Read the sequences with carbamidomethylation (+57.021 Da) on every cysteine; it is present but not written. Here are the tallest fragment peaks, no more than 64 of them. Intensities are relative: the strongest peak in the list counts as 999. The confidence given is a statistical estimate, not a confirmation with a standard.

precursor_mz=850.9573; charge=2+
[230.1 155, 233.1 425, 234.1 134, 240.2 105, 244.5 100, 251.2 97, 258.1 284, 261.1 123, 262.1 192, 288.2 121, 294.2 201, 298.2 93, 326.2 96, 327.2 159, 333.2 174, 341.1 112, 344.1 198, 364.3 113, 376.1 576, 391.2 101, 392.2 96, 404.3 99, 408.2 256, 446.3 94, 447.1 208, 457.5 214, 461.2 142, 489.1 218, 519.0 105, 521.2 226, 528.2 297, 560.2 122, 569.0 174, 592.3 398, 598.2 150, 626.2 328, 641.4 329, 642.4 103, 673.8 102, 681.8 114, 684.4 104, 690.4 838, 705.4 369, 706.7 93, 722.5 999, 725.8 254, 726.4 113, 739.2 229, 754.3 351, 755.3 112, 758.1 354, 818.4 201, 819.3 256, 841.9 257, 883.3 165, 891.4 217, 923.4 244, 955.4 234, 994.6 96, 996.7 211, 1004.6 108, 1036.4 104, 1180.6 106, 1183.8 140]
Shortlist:
1) SVAPYDLHILALNM[Oxidation]K [99%]
Chemical formula: C77H125N19O22S | Theoretical neutral mass: 1699.8967 Da | Precursor error: +2.0 ppm | Matched intensity: 34% | Bond coverage: 10 of 14 | Protein: Proline--tRNA ligase (proS, O31755) | Taxon: Bacillus subtilis
Ion assignments: 294.2 -> y2 | 408.2 -> y3 | 521.2 -> y4 | 592.3 -> y5 | 705.4 -> y6 | 818.4 -> y7 | 955.4 -> y8 | 673.8 -> y11^2 | 722.5 -> y12^2 | 758.1 -> y13^2 | 258.1 -> b3 | 883.3 -> b8 | 1180.6 -> b11 | 240.2 -> b3-18 | 230.1 -> a3 | 327.2 -> a4 | 841.9 -> precursor-18^2

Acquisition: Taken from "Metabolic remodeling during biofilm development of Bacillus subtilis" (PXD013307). Taxonomy: Bacillus subtilis subsp. subtilis NCIB 3610 = ATCC 6051 = DSM 10. Experimental condition: strain: NCIB 3610; material: pellicle biofilm cells; time: 32 h. Proteolytic enzyme: trypsin. Method used for fragmentation: HCD. MS2 resolution: low (0.5 m/z tolerance).